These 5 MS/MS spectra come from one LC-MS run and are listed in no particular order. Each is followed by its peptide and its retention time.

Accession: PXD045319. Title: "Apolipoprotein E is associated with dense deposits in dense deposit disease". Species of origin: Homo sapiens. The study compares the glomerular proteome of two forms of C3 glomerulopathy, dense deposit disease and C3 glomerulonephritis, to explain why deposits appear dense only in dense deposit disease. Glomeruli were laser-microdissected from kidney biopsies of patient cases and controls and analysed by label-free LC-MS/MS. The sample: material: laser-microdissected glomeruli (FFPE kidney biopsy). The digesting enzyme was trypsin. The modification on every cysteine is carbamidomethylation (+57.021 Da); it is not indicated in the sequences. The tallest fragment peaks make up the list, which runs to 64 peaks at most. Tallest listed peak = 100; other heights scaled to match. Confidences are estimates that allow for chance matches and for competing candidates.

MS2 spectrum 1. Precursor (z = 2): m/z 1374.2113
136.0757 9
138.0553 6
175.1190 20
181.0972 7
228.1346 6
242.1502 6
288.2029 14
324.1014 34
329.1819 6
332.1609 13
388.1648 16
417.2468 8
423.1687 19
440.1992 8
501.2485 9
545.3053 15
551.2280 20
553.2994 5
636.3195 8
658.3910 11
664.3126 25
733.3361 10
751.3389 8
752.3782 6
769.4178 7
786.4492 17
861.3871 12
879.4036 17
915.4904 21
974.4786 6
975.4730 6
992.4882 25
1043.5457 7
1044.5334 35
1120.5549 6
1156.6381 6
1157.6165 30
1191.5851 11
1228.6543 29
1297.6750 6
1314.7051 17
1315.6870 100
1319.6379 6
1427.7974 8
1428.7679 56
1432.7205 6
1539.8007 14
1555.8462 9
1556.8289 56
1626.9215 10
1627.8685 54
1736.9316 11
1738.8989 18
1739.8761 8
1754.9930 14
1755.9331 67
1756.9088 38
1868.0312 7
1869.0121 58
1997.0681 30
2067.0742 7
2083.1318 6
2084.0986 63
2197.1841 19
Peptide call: YCVQLSQIQAQISALEEQLQQ[+0.9840]IR
ID confidence: probable, 95%
Peak labels: 136.0757 is imm. Y, 175.1190 is y1, 228.1346 is VQ internal, 242.1502 is QL internal, 288.2029 is y2, 324.1014 is b2, 329.1819 is QLS internal, 388.1648 is CVQ internal, 417.2468 is y3, 423.1687 is b3, 501.2485 is CVQL internal, 545.3053 is y4, 551.2280 is b4, 636.3195 is a5, 658.3910 is y5, 664.3126 is b5, 733.3361 is b6-H2O, 751.3389 is b6, 769.4178 is y6-NH3, 786.4492 is y6, 861.3871 is b7-H2O, 879.4036 is b7, 915.4904 is y7, 974.4786 is b8-H2O, 992.4882 is b8, 1044.5334 is y8, 1120.5549 is b9, 1157.6165 is y9, 1191.5851 is b10, 1228.6543 is y10, 1297.6750 is y11-H2O, 1315.6870 is y11, 1319.6379 is b11, 1428.7679 is y12, 1432.7205 is b12, 1539.8007 is y13-NH3, 1556.8289 is y13, 1627.8685 is y14, 1738.8989 is y15-NH3, 1755.9331 is y15, 1869.0121 is y16, 1997.0681 is y17, 2067.0742 is y18-NH3, 2084.0986 is y18, 2197.1841 is y19
RT (min): 94.9

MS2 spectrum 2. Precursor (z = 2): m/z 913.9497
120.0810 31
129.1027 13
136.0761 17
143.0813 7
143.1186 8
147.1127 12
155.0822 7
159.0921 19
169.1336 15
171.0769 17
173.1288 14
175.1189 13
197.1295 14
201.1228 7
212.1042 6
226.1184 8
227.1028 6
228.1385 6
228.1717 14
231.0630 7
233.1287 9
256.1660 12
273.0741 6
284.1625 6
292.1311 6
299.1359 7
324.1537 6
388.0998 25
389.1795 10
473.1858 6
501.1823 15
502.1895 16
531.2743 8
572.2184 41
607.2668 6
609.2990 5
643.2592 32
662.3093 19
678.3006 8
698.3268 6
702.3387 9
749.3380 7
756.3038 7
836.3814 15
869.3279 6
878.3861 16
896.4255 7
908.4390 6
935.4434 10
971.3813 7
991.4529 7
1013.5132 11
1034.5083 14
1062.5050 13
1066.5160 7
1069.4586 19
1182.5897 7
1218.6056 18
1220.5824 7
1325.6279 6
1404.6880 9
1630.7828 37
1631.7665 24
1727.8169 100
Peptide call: VPPEWK[+27.9949]ALTDMPQMR
ID confidence: probable, 90%
Peak labels: 159.0921 is imm. W, 169.1336 is a2, 175.1189 is y1, 197.1295 is b2, 324.1537 is PPE internal, 531.2743 is y4, 609.2990 is b5, 662.3093 is y5, 878.3861 is y7, 991.4529 is y8, 1062.5050 is y9, 1218.6056 is y10, 1404.6880 is y11, 1630.7828 is y13, 1727.8169 is y14
RT (min): 62.4

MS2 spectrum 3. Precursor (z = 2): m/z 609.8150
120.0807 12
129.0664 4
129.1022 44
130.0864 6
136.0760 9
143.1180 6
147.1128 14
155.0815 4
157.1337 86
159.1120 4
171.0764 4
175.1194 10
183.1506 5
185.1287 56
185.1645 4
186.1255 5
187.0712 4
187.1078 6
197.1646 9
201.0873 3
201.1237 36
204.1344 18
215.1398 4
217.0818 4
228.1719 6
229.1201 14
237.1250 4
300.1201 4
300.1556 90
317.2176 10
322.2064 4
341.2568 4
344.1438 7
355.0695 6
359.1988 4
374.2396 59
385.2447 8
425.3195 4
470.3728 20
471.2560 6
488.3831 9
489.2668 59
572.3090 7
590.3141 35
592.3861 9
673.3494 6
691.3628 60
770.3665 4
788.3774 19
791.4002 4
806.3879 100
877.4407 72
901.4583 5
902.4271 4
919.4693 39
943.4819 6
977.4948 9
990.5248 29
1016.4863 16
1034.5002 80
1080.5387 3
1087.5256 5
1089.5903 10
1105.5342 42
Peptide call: LADLDTTDGLGK
ID confidence: secure, 99%
Peak labels: 129.1022 is y1-H2O, 130.0864 is y1-NH3, 147.1128 is y1, 157.1337 is a2, 185.1287 is b2, 186.1255 is y2-H2O, 187.0712 is AD internal, 187.1078 is y2-NH3, 201.1237 is DL-CO internal, 204.1344 is y2, 217.0818 is DT internal, 229.1201 is DL internal, 300.1556 is b3, 317.2176 is y3, 344.1438 is DLD internal, 374.2396 is y4, 471.2560 is y5-H2O, 489.2668 is y5, 572.3090 is y6-H2O, 590.3141 is y6, 673.3494 is y7-H2O, 691.3628 is y7, 788.3774 is y8-H2O, 806.3879 is y8, 901.4583 is y9-H2O, 919.4693 is y9, 1016.4863 is y10-H2O, 1034.5002 is y10, 1087.5256 is y11-H2O, 1105.5342 is y11
RT (min): 30.4

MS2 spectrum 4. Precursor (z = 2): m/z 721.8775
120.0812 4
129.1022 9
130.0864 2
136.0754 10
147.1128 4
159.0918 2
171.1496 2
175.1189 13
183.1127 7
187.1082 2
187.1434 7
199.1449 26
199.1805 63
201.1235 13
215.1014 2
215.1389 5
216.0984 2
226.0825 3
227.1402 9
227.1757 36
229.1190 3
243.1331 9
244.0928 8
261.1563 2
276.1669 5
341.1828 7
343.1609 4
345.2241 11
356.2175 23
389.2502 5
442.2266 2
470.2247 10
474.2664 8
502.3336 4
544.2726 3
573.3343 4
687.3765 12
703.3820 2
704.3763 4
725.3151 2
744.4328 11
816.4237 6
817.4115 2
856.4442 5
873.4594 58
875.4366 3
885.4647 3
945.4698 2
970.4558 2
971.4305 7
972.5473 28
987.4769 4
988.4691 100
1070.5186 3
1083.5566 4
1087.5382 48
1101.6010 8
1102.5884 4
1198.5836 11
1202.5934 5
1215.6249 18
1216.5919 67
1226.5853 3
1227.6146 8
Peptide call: LIEVN[+0.9840]GQ[+0.9840]NVEGLR
ID confidence: probable, 90%
Peak labels: 175.1189 is y1, 187.1082 is VN[+0.9840]-CO internal, 199.1805 is a2, 201.1235 is EV-CO internal, 215.1014 is VN[+0.9840] internal, 215.1389 is IE-CO internal, 216.0984 is Q[+0.9840]N-CO internal, 227.1757 is b2, 229.1190 is EV internal, 243.1331 is IE internal, 244.0928 is Q[+0.9840]N internal, 343.1609 is Q[+0.9840]NV internal, 345.2241 is y3, 356.2175 is b3, 474.2664 is y4, 544.2726 is y10++, 573.3343 is y5, 687.3765 is y6, 816.4237 is y7, 970.4558 is y9-H2O, 988.4691 is y9, 1070.5186 is y10-NH3, 1087.5382 is y10
RT (min): 40.1

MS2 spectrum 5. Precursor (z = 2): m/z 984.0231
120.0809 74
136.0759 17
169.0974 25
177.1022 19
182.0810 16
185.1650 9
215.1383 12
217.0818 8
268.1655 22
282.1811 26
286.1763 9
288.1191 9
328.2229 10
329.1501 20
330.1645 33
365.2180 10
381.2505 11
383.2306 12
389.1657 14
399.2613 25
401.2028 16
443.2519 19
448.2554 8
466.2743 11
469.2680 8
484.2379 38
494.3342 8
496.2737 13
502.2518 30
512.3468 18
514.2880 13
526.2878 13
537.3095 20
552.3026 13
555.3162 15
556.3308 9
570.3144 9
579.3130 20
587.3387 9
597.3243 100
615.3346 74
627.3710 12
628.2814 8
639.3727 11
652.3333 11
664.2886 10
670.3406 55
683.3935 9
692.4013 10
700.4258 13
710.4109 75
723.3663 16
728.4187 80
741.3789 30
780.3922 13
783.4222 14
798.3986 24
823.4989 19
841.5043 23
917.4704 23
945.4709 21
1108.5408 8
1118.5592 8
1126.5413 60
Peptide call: TDIATLLIPAITTADAGFY
ID confidence: secure, 99%
Peak labels: 120.0809 is imm. F, 136.0759 is imm. Y, 169.0974 is PA internal, 182.0810 is y1, 215.1383 is TL internal, 217.0818 is b2, 268.1655 is IAT-H2O internal, 282.1811 is IPA internal, 286.1763 is IAT internal, 288.1191 is TAD internal, 328.2229 is TLL internal, 329.1501 is y2, 330.1645 is b3, 383.2306 is PAIT internal, 389.1657 is TTAD internal, 399.2613 is IATL internal, 401.2028 is b4, 484.2379 is b5-H2O, 502.2518 is b5, 555.3162 is PAITTA internal, 587.3387 is a6, 597.3243 is b6-H2O, 615.3346 is b6, 700.4258 is a7, 710.4109 is b7-H2O, 728.4187 is b7, 823.4989 is b8-H2O, 841.5043 is b8, 1108.5408 is y11-H2O, 1126.5413 is y11
RT (min): 95.4